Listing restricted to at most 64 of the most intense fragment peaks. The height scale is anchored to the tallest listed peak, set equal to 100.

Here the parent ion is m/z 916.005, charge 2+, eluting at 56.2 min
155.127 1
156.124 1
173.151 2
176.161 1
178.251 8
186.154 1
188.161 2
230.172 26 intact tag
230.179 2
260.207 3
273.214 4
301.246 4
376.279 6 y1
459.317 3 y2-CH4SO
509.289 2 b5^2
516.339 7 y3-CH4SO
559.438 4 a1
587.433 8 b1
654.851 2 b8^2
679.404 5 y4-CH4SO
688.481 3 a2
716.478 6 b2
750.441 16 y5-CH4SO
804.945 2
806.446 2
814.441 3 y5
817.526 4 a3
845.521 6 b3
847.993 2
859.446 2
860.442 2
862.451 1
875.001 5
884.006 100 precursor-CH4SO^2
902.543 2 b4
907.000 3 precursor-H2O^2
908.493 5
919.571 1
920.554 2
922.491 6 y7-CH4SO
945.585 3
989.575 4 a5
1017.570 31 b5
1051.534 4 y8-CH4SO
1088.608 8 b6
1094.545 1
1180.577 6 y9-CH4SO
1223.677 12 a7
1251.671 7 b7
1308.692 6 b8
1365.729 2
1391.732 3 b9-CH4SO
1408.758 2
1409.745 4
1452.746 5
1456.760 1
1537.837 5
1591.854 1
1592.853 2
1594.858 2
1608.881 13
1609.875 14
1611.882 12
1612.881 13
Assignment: [TMT6plex]-K[TMT6plex]EEGDAYGM[Oxidation]K[TMT6plex], 99%
Modified residues: a TMT 6/10/11-plex tag on the N-terminus, a TMT 6/10/11-plex tag on K1, oxidation on M9 and a TMT 6/10/11-plex tag on K10
Share of listed intensity explained: 68%
Source protein: Peptidoglycan-binding LysM (Dhaf_2242, B8FSR2)
Location: 222-231
Neutral mass: 1829.995 Da

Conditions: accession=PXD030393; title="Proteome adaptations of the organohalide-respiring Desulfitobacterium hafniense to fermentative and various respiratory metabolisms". The sample was sourced from Desulfitobacterium hafniense DCB-2. Protease for the digest: trypsin. Instrument = Orbitrap Fusion Lumos; fragmentation = HCD.